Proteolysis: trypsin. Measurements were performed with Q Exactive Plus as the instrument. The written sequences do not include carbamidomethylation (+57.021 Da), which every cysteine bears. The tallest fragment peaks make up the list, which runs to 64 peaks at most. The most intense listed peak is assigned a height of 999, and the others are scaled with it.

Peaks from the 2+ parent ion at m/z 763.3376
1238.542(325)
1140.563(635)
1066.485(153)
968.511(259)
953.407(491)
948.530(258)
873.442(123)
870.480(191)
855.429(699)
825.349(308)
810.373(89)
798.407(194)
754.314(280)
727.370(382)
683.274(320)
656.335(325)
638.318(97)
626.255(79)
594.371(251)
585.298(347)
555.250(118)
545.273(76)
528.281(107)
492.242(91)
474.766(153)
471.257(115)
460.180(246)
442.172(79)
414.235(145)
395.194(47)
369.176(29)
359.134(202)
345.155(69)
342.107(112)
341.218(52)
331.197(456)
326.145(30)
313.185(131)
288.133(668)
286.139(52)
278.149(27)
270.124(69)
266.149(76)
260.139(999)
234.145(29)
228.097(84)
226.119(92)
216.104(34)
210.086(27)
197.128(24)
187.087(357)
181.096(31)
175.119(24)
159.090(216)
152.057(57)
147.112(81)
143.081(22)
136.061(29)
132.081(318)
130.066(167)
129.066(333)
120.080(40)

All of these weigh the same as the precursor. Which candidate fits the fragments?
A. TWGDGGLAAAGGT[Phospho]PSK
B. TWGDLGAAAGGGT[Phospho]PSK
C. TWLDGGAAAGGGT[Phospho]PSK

B fits best. b and y ions matched: 9 for A, 13 for B and 10 for C.

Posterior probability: 99%
Interpreted peaks: 129.066 is int(GA); 143.081 is int(AA); 147.112 is y1; 159.090 is imm. W; 234.145 is y2; 260.139 is a2; 270.124 is b2-H2O; 286.139 is int(GDL); 288.133 is b2; 313.185 is y3-H2O; 331.197 is y3; 345.155 is b3; 359.134 is int(WGD); 414.235 is y4-H3PO4; 442.172 is b4-H2O; 460.180 is b4; 471.257 is y5-H3PO4; 528.281 is y6-H3PO4; 555.250 is b5-H2O; 585.298 is y7-H3PO4; 626.255 is y6; 656.335 is y8-H3PO4; 683.274 is y7; 727.370 is y9-H3PO4; 754.314 is y8; 798.407 is y10-H3PO4; 825.349 is y9; 855.429 is y11-H3PO4; 953.407 is y11; 968.511 is y12-H3PO4; 1066.485 is y12; 1140.563 is y14-H3PO4; 1238.542 is y14